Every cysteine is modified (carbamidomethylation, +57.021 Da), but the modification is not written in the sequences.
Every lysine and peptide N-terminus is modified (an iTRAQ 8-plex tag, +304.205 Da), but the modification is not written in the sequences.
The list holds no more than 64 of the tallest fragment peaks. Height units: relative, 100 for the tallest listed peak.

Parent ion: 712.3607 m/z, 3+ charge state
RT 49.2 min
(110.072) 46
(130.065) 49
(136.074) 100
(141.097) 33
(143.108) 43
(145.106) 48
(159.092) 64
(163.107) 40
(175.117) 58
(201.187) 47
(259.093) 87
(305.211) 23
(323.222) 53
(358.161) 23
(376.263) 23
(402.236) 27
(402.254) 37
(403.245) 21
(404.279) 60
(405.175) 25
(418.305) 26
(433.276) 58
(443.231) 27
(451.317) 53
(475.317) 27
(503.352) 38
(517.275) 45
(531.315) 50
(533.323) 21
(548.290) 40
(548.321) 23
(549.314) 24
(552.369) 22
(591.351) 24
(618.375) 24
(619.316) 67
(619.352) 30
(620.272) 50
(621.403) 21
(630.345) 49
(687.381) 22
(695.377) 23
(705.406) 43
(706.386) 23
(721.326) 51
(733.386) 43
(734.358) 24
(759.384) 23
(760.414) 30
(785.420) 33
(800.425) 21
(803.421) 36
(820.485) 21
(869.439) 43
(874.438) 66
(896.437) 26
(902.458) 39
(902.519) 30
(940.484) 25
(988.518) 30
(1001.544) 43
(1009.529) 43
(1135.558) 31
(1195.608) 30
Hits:
#1 ENAPSVVFIDELDAVGR, 99%
Elemental formula: C87[13C]7H151N24[15N]O31; Monoisotopic mass: 2134.1213 Da; Bonds covered: 11 of 16; Observed mass: 2134.060 Da; Residues the ladder does not order: E1-N2, P4-S5, F8-I9, A14-G16
Fragment assignments: y8 874.438, y1 175.117, y6 630.345, y5 517.275, b7 1001.544, b2 548.290, b6 902.458, y4 402.254, b5 803.421, b5-H2O 785.420, b3 619.352, a3 591.351, int(IDE) 358.161, p-H2O^3 706.386, y7 759.384, tag ion 305.211

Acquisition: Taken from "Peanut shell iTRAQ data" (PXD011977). Species of origin: Arachis hypogaea. Sample conditions: run type: fraction series; material: shell; extract: high-pH reversed-phase peptide fraction; itraq channels: mixed treatment conditions. Protein cleavage by trypsin. Which instrument? TripleTOF 5600.